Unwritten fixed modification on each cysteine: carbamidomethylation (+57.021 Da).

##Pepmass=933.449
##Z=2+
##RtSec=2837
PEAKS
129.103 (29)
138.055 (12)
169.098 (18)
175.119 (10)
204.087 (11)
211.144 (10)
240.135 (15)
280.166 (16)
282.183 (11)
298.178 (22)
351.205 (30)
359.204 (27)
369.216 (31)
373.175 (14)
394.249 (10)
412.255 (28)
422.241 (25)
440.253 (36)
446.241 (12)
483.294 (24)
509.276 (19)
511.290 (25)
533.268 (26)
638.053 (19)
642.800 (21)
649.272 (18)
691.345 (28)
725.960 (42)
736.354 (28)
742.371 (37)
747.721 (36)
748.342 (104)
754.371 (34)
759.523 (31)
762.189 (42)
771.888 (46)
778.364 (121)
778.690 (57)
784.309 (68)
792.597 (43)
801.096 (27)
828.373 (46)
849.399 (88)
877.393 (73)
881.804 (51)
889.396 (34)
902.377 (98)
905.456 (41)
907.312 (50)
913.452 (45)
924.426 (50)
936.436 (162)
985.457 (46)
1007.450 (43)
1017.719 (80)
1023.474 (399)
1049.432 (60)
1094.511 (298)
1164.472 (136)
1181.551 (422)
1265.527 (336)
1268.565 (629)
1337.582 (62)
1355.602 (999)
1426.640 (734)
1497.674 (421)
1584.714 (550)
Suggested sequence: APLSAASSSASSASSASSPSR
How sure: very high
Modifications: none
Formula: C73H124N24O33
Intensity explained: 74%
Cleavages seen: 17 of 20
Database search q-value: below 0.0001
Observed mass: 1864.883 Da
Fragment annotation:
y1 175.12
y3 359.20
y4 446.24
y5 533.27
y7 691.35
y8 778.36
y9 849.40
y10 936.44
y11 1023.47
y12 1094.51
y13 1181.55
y14 1268.57
y15 1355.60
y16 1426.64
y17 1497.67
y18 1584.71
b2 169.10
b3 282.18
b4 369.22
b5 440.25
b6 511.29
y15-H2O 1337.58
b4-H2O 351.21
b5-H2O 422.24
b9-H2O 754.37
a5 412.26
a6 483.29
p-H2O++ 924.43
PL internal 211.14
PLS-H2O internal 280.17
PLS internal 298.18

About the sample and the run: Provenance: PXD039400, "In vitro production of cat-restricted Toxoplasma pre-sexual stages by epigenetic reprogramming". The study's record names Homo sapiens and Toxoplasma gondii RH. Experimental condition: strain: RH AP2XII-1 mAID / AP2XI-2 mAID; material: infected human foreskin fibroblast cells; genotype: AP2XII-1 and AP2XI-2 conditional double knockdown (auxin-inducible degron); treatment: indole-3-acetic acid (AP2 depletion); time: 48 h; medium: DMEM with 10% fetal bovine serum. Protease: trypsin. Tandem mass spectra were obtained on Q Exactive HF.